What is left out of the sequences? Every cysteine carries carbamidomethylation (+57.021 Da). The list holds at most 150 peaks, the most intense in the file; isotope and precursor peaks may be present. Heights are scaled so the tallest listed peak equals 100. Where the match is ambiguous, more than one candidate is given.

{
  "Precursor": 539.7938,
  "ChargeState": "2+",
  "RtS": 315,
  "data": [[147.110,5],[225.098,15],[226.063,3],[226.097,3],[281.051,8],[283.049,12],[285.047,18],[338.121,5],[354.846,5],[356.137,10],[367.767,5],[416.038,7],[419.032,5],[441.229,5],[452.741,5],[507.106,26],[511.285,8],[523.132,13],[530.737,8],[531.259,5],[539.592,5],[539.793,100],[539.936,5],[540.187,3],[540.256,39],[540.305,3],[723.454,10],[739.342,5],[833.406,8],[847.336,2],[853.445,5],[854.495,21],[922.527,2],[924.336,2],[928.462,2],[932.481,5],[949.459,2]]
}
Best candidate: SHMLVHQVK (0.98)
Calculated monoisotopic mass: 1077.5753 Da
Error: -2.1 ppm
Backbone bonds with an ion: 4 of 8
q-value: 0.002
Peaks accounted for: b2 = 225.10, b3-H2O = 338.12, b3 = 356.14, parent++ = 539.79, y6 = 723.45, b7 = 833.41, y7 = 854.50, b8 = 932.48

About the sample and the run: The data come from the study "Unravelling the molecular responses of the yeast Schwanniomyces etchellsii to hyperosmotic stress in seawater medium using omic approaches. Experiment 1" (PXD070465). The protease used was trypsin. Instrument | TripleTOF 6600+.